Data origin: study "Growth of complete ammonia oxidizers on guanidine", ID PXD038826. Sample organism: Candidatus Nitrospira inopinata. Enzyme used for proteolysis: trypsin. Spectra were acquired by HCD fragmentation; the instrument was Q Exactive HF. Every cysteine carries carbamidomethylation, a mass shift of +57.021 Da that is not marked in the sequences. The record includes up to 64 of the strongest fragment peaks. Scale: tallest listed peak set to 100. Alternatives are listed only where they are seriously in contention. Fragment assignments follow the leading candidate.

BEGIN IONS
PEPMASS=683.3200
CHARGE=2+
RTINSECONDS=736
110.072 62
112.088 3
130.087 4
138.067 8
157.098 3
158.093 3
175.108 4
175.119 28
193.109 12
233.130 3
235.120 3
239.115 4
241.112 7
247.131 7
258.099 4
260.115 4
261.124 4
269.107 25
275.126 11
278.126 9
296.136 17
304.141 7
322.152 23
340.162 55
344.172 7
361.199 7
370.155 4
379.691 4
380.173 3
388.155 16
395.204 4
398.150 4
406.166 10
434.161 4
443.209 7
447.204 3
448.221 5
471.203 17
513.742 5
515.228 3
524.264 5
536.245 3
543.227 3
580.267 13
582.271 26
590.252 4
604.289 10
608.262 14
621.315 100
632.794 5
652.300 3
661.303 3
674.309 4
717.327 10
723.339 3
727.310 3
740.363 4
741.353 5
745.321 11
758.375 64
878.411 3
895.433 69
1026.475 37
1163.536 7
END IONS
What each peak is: 175.119: y1 | 361.199: y2 | 524.264: y3 | 621.315: y4 | 758.375: y5 | 379.691: y5²⁺ | 895.433: y6 | 448.221: y6²⁺ | 1026.475: y7 | 513.742: y7²⁺ | 1163.536: y8 | 582.271: y8²⁺ | 632.794: y9²⁺ | 340.162: b3 | 471.203: b4 | 608.262: b5 | 745.321: b6 | 158.093: y1-NH3 | 344.172: y2-NH3 | 604.289: y4-NH3 | 741.353: y5-NH3 | 878.411: y6-NH3 | 322.152: b3-H2O | 590.252: b5-H2O | 727.310: b6-H2O | 175.108: a2 | 443.209: a4 | 580.267: a5 | 717.327: a6 | 674.309: precursor-H2O²⁺ | 233.130: int PY-CO | 235.120: int HP | 239.115: int TH | 241.112: int HM-CO | 247.131: int HH-CO | 261.124: int PY | 269.107: int HM | 275.126: int HH | 370.155: int THM | 406.166: int HMH | 447.204: int PYW | 543.227: int HMHH | 110.072: imm(H) | 112.088: imm(R-NH3)
Likeliest peptide: TTHMHHPYWR
How sure: high
Theoretical neutral mass: 1364.6197 Da
Error: +4.2 ppm
Backbone bonds with an ion: 9 of 9
Precursor neutral mass: 1364.625 Da
Stretches of unproven order: none